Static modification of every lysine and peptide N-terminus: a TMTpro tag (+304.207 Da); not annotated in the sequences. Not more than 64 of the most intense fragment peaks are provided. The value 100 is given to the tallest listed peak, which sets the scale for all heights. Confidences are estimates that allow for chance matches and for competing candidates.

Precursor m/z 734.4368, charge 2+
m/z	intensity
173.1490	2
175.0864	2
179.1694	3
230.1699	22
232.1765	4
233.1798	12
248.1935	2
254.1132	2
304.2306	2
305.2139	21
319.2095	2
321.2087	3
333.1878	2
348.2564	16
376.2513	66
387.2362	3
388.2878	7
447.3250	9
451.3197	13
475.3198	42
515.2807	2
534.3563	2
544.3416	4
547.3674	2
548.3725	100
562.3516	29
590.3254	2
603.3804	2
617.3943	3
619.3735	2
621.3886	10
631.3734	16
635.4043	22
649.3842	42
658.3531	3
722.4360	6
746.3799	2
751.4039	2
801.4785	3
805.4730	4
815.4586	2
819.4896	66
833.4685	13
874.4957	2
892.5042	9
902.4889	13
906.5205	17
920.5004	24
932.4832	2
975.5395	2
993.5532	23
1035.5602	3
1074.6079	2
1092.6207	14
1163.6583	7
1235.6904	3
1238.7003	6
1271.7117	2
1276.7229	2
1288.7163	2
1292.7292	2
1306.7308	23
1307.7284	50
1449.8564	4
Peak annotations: y1 +K = 451.3197; y2 +P = 548.3725; y3 +S = 635.4043; y4 +S = 722.4360; y5 +P = 819.4896; y6 +S = 906.5205; y7 +S = 993.5532; y8 +V = 1092.6207; b1 +A = 376.2513; b2 +V = 475.3198; b3 +S = 562.3516; b4 +S = 649.3842; b6 +PS = 833.4685; b7 +S = 920.5004; y3-H2O = 617.3943; y5-H2O = 801.4785; y7-H2O = 975.5395; y8-H2O = 1074.6079; b3-H2O = 544.3416; b4-H2O = 631.3734; b6-H2O = 815.4586; b7-H2O = 902.4889; a1 = 348.2564; a2 = 447.3250; a3 = 534.3563; a4 = 621.3886; a6 = 805.4730; a7 = 892.5042; cleaved tag = 305.2139
Candidates:
  AVSSPSSPK (firm, 99%)
Precursor error: +0.0 ppm; Matched intensity: 76%; Cleavages seen: 8 of 8; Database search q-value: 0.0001; Neutral mass: 1466.859 Da

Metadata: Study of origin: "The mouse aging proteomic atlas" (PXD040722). The material is from Mus musculus. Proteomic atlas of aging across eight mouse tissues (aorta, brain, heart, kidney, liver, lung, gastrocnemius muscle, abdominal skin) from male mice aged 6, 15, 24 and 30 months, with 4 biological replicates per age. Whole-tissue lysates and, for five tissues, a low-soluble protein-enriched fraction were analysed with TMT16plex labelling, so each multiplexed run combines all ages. Sample details: strain: C57BL/6J; genotype: wild type; mixed in run: ages 6, 15, 24 and 30 months. The protease here was trypsin. Measurements were performed with Orbitrap Fusion Lumos as the instrument.